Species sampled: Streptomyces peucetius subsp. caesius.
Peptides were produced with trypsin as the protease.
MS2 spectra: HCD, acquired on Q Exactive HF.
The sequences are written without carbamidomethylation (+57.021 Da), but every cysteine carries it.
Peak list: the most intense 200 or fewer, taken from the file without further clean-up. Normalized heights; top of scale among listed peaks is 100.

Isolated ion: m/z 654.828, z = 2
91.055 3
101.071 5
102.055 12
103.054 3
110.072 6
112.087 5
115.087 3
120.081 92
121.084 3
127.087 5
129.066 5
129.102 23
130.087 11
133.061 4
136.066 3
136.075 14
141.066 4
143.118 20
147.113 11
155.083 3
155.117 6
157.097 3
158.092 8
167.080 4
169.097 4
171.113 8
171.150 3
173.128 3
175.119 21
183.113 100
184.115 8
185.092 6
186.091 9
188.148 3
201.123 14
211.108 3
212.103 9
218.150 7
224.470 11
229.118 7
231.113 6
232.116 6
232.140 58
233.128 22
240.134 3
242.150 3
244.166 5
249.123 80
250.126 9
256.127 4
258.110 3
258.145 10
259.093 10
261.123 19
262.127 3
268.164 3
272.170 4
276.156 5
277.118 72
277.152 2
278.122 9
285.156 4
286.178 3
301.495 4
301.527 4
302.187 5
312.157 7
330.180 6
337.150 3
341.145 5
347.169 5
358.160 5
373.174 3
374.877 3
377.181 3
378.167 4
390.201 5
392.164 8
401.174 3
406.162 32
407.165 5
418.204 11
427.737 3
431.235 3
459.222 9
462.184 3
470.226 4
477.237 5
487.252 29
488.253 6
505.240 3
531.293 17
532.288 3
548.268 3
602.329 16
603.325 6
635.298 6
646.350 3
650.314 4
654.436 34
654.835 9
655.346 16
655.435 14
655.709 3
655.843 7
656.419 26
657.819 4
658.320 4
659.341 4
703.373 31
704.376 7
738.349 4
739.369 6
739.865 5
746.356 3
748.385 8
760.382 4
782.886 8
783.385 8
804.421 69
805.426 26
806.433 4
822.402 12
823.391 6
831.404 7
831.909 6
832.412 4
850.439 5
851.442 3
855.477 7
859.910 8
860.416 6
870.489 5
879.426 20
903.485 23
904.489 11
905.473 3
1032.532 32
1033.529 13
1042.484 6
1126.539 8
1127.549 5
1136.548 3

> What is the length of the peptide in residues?
The peptide is 12 residues long.

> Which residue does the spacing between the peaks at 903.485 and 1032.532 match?
gap=129.047; residue=glutamate (E); residue mass=129.043

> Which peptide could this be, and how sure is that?
FEEVTTALADGR, 99%

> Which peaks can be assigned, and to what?
immonium E 102.055; immonium R-NH3 112.087; immonium F 120.081; immonium F iso1 121.084; y(1)-NH3 158.092; int(VT-CO) 173.128; y(1) 175.119; int(VT-H2O) 183.113; int(VT-H2O) iso1 184.115; int(VT) 201.123; int(EV-H2O) 211.108; int(EV) 229.118; y(2) 232.140; a(2) 249.123; a(2) iso1 250.126; int(EE) 259.093; int(TAL-H2O) 268.164; b(2) 277.118; b(2) iso1 278.122; int(TAL) 286.178; y(3) 347.169; int(EEV) 358.160; a(3) 378.167; y(4)-NH3 401.174; b(3) 406.162; b(3) iso1 407.165; y(4) 418.204; y(5) 531.293; y(6) 602.329; y(7) 703.373; y(7) iso1 704.376; y(8) 804.421; y(8) iso1 805.426; y(8) iso2 806.433; y(9) 903.485; y(9) iso1 904.489; y(10) 1032.532; y(10) iso1 1033.529

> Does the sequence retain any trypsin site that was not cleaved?
The peptide contains none.

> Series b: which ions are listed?
b2 and b3.